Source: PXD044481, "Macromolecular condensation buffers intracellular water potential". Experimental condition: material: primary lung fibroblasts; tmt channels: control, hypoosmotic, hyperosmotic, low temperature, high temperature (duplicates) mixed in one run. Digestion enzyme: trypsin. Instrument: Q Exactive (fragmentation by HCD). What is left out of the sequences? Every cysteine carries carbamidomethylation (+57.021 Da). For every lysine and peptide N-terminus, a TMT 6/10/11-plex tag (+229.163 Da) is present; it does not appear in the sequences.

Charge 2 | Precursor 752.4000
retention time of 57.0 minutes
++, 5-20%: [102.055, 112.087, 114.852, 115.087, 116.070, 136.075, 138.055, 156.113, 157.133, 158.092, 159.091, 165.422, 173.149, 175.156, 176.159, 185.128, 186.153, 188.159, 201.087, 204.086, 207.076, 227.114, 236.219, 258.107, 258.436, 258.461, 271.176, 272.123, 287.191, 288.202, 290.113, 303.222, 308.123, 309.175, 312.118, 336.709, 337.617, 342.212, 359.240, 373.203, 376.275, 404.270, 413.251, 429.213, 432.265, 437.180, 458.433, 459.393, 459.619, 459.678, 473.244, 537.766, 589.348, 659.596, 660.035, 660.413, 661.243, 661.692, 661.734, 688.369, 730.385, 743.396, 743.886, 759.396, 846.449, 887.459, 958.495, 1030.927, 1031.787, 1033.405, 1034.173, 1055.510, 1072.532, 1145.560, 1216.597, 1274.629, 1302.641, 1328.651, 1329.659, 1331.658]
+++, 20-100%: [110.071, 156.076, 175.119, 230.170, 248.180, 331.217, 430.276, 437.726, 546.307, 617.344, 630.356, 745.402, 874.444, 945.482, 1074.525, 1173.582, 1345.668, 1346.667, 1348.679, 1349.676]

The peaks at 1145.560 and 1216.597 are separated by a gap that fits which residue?
Subtraction gives 71.037, which matches the residue mass of alanine (A) (71.037).

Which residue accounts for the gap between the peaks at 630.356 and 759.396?
The gap is 129.040, which matches glutamate (E), residue mass 129.043.

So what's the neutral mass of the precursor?
M = (m/z − 1.00728) × 2 = 1502.785 Da.

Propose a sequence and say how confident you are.
TTNAQEAEAAIR, confident

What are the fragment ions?
102.055 immonium E | 112.087 immonium R-NH3 | 158.092 y1-NH3 | 175.119 y1 | 230.170 cleaved tag | 271.176 y2-NH3 | 272.123 int AEA | 288.202 y2 | 303.222 a1 | 331.217 b1 | 342.212 y3-NH3 | 359.240 y3 | 404.270 a2 | 413.251 y4-NH3 | 430.276 y4 | 432.265 b2 | 546.307 b3 | 589.348 a4 | 617.344 b4 | 630.356 y6 | 743.396 precursor-H2O++ | 743.886 precursor-NH3++ | 745.402 b5 | 759.396 y7 | 846.449 a6 | 874.444 b6 | 887.459 y8 | 945.482 b7 | 958.495 y9 | 1055.510 y10-NH3 | 1072.532 y10 | 1074.525 b8 | 1145.560 b9 | 1173.582 y11 | 1216.597 b10

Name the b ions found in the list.
b1, b2, b3, b4, b5, b6, b7, b8, b9 and b10.

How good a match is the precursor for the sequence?
The error is -2.5 ppm relative to the theoretical m/z of 752.4019.

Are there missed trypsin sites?
None.